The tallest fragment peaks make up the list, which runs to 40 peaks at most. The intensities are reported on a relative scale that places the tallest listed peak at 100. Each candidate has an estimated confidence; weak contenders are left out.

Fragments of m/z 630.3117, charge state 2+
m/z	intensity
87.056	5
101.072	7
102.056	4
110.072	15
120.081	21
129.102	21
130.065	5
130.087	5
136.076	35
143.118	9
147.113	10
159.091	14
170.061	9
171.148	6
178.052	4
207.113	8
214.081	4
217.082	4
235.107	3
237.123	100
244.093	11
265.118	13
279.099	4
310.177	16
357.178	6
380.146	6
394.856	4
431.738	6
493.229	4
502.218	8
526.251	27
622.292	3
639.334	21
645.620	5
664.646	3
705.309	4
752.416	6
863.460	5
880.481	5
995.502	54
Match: TYDQLISEYK, 0.99
Mods: none
Formula: C57H86N12O20
Monoisotopic mass: 1258.6081 Da
Share of listed intensity explained: 74%
Cleavages seen: 7 of 9
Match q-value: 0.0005
Peaks accounted for:
87.056	5	?
101.072	7	imm(Q)
102.056	4	imm(E)
110.072	15	?
120.081	21	?
129.102	21	y1-H2O
130.065	5	?
130.087	5	y1-NH3
136.076	35	imm(Y)
143.118	9	?
147.113	10	y1
159.091	14	?
170.061	9	?
171.148	6	?
178.052	4	?
207.113	8	?
214.081	4	?
217.082	4	int. SE
235.107	3	?
237.123	100	a2
244.093	11	int. DQ
265.118	13	b2
279.099	4	int. YD
310.177	16	y2
357.178	6	int. DQL
380.146	6	b3
394.856	4	?
431.738	6	y7-H2O++
493.229	4	int. ISEY
502.218	8	?
526.251	27	y4
622.292	3	?
639.334	21	y5
645.620	5	?
664.646	3	?
705.309	4	?
752.416	6	y6
863.460	5	y7-NH3
880.481	5	y7
995.502	54	y8

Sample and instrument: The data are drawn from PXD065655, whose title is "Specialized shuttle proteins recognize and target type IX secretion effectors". The material is from Flavobacterium johnsoniae. Recorded for this sample: strain: CJ1827 (streptomycin-resistant derivative of ATCC 17061); material: cell lysate; medium: Casitone Yeast Extract (CYE); extract: anti-GFP co-immunoprecipitation after DSSO cross-linking. The proteins underwent trypsin digestion. Analysis was carried out on Q Exactive Plus. Note that fragments of known charge are reported as if singly charged.